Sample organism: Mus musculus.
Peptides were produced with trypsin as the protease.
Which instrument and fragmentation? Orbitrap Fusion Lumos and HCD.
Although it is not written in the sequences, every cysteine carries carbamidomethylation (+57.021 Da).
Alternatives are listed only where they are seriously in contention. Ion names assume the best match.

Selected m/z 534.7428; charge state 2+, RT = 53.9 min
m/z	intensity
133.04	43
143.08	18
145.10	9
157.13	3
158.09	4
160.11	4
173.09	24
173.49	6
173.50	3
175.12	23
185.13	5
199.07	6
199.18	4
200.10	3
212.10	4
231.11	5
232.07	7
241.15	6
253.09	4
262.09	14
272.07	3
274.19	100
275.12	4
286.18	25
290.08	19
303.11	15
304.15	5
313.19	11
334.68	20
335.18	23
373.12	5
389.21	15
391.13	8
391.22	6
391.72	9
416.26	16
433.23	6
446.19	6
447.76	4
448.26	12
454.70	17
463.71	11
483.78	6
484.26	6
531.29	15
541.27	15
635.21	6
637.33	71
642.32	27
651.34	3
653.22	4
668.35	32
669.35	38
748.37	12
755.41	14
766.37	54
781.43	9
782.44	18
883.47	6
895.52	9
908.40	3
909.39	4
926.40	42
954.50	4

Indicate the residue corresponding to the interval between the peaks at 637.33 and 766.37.
Between the peaks lies a gap of 129.04, matching glutamate (E), for which the residue mass is 129.04.

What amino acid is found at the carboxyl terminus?
R, arginine.

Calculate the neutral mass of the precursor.
1067.471 Da, from (m/z − 1.00728) × 2.

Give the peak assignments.
imm C(cam) 133.04 | b2 143.08 | y1-NH3 158.09 | y1 175.12 | int. AC 232.07 | int. CE-CO 262.09 | int. CE-H2O 272.07 | y2 274.19 | a3 275.12 | int. CE 290.08 | b3 303.11 | int. CET-H2O 373.12 | y3 389.21 | int. CET 391.13 | y7-H2O 2+ 454.70 | y7 2+ 463.71 | y5 637.33 | y6-H2O 748.37 | y6 766.37 | y7-H2O 908.40 | y7-NH3 909.39 | y7 926.40

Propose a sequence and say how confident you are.
AACETFDVR (almost certain)
Further peaks fit a co-eluting peptide: TALIHDGLAR, 2+, precursor 533.80. Ions: b2 173.09 | b3 286.18 | y4 416.26 | y5 531.29 | y6 668.35 | y7 781.43